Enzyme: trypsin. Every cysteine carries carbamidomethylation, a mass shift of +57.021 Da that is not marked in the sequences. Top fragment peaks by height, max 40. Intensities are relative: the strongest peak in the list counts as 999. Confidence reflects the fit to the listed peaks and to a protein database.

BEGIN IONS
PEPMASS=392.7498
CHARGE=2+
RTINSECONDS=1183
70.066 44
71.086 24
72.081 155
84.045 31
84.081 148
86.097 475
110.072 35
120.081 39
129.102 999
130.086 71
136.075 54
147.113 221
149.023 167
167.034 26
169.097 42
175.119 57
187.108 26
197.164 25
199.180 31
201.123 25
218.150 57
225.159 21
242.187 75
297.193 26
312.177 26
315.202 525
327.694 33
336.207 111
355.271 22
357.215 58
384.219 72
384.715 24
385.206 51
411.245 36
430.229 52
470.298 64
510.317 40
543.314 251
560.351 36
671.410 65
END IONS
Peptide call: IKIDPAK, secure
Mods: none
Molecular formula: C36H65N9O10
Monoisotopic mass: 783.4854 Da
Matched intensity: 78%
Residues the ladder does not order: none
What each peak is: 129.10 [y1-H2O], 315.20 [y3], 86.10 [imm(L/I)], 543.31 [y5], 147.11 [y1], 84.08 [imm(K-NH3)], 336.21 [y6++], 242.19 [b2], 130.09 [y1-NH3], 671.41 [y6], 470.30 [b4], 357.22 [int. KID], 218.15 [y2], 430.23 [y4], 70.07 [imm(P)], 169.10 [int. PA], 327.69 [y6-NH3++], 297.19 [y3-H2O], 201.12 [y2-NH3], 355.27 [b3], 225.16 [b2-NH3]